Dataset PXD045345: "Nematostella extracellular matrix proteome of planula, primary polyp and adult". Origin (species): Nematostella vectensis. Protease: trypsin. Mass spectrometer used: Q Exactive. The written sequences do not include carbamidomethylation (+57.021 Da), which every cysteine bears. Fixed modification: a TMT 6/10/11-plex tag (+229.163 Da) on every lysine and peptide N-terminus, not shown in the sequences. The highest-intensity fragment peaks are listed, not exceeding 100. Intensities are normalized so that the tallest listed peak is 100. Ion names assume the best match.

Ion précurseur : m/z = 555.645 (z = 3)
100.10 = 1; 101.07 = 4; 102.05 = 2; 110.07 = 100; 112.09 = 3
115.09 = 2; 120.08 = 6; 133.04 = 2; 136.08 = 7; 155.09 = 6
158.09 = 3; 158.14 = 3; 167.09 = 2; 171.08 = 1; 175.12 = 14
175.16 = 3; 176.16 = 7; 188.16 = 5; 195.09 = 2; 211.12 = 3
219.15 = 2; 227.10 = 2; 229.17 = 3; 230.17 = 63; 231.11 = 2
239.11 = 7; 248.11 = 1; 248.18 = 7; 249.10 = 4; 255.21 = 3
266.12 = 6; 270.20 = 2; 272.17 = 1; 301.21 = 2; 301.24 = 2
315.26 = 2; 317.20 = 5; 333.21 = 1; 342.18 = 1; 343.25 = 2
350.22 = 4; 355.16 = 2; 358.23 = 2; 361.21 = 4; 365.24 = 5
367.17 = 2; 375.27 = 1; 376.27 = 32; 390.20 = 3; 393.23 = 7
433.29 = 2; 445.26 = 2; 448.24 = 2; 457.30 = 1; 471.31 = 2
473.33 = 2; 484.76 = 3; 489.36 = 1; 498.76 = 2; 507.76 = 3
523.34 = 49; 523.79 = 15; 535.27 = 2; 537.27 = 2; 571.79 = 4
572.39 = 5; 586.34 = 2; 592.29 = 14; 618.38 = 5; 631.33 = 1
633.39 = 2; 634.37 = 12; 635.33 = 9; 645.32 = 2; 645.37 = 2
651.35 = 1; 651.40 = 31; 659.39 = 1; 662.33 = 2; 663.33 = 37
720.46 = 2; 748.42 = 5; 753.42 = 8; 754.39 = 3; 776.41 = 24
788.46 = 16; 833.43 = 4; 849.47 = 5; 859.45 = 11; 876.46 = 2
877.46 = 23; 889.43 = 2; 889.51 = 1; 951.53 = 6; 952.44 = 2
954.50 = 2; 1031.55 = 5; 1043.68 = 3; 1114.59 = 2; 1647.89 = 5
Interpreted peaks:
y(1) 376.27
y(2) 523.34
y(3) 651.40
y(4) 788.46
y(5) 889.51
y(5)^2 445.26
b(1) 361.21
b(2) 448.24
b(3) 535.27
b(4) 592.29
b(5) 663.33
b(6) 776.41
b(7) 877.46
b(8)^2 507.76
b(9)^2 571.79
b(10)^2 645.32
y(3)-18 633.39
y(3)-17 634.37
b(7)-18 859.45
b(8)-18^2 498.76
a(1) 333.21
a(5) 635.33
a(6) 748.42
a(7) 849.47
internal TH-28 211.12
internal TH 239.11
internal HQ 266.12
internal THQ 367.17
Imm-Q 101.07
Imm-H 110.07
Imm-F 120.08
intact tag 230.17
Interpretation: MSSGALTHQFK
How sure: 99%
PTMs: only the fixed ones
Elemental formula: C68[13C]8H123N17[15N]2O20S
Matched intensity: 68%
Bonds covered: 10 of 10
Protein's organism: Nematostella vectensis
Measured neutral mass: 1663.913 Da